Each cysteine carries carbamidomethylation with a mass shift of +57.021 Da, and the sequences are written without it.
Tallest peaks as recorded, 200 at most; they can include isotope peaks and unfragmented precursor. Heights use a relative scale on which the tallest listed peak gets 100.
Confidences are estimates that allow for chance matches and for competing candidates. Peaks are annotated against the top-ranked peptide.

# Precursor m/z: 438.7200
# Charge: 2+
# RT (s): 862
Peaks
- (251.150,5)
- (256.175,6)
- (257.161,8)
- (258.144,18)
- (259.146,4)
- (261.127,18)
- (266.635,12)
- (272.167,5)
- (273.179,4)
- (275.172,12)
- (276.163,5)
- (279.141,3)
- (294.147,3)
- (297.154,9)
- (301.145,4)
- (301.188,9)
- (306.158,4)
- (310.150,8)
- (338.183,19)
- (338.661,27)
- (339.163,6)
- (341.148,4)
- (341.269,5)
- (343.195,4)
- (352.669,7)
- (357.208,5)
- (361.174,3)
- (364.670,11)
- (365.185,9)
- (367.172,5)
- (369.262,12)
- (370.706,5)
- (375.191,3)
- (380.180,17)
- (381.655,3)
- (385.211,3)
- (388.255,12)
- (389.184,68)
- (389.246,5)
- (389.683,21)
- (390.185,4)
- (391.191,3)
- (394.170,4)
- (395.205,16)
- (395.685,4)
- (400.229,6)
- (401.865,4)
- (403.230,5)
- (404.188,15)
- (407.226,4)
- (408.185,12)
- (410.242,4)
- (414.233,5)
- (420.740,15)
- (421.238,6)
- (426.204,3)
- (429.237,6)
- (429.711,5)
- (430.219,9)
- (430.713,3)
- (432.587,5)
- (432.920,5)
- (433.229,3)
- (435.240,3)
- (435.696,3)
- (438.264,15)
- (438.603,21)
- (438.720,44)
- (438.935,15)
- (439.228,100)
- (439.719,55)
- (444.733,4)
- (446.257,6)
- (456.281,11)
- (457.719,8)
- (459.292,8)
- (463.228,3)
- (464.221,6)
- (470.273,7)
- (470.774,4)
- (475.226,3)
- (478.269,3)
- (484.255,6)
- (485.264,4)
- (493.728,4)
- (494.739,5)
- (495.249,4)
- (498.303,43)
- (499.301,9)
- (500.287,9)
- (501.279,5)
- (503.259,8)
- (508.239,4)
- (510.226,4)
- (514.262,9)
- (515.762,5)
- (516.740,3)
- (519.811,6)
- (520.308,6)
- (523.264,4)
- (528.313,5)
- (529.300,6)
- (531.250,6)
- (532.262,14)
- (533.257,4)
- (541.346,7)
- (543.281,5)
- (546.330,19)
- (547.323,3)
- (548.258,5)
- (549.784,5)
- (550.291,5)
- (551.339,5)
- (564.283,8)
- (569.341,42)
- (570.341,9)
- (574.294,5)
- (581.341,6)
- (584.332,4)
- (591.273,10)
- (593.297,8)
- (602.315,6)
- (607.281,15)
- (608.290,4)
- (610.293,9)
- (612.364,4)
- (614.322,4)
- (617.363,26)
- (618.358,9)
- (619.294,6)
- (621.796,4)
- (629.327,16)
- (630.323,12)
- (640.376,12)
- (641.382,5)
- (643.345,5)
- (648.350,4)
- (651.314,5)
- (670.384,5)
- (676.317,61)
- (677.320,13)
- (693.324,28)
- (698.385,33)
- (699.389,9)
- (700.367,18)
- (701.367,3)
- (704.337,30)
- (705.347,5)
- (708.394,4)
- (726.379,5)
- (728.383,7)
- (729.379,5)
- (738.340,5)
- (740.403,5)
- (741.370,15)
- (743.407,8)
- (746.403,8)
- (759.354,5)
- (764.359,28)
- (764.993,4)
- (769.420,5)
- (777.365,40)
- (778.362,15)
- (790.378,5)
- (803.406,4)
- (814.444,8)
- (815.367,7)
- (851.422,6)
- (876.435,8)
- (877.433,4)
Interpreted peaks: y3 = 395.21 | y4 = 532.26 | y4++ = 266.64 | y5 = 619.29 | y5++ = 310.15 | y6 = 676.32 | y6++ = 338.66 | y7 = 777.37 | y7++ = 389.18 | b3 = 258.14 | y5-H2O++ = 301.15 | y7-H2O = 759.35 | y7-H2O++ = 380.18 | b5-H2O = 464.22 | prec-H2O++ = 429.71 | prec++ = 438.72 | prec = 876.44 | b3 13C = 259.15 | y6++ 13C = 339.16 | y7++ 13C = 389.68 | y7++ 13C2 = 390.19 | y6 13C = 677.32 | y7 13C = 778.36 | prec 13C = 877.43
Top hit: VTGSHYGR
Assignment confidence: 0.95
Mods: none
Theoretical neutral mass: 875.4250 Da
Explained intensity: 25%
Source protein: Translation initiation factor IF-2 (infB, Q1DAM6)
Position in protein: 779-786
Peptide ends: one end was not made by the enzyme

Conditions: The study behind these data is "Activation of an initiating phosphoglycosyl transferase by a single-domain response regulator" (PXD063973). The biological material was derived from Myxococcus xanthus DK 1622. Sample details: strain: DK1622 background; material: cells. Digestion protease: trypsin. Fragmentation: HCD; instrument: Orbitrap Exploris 480.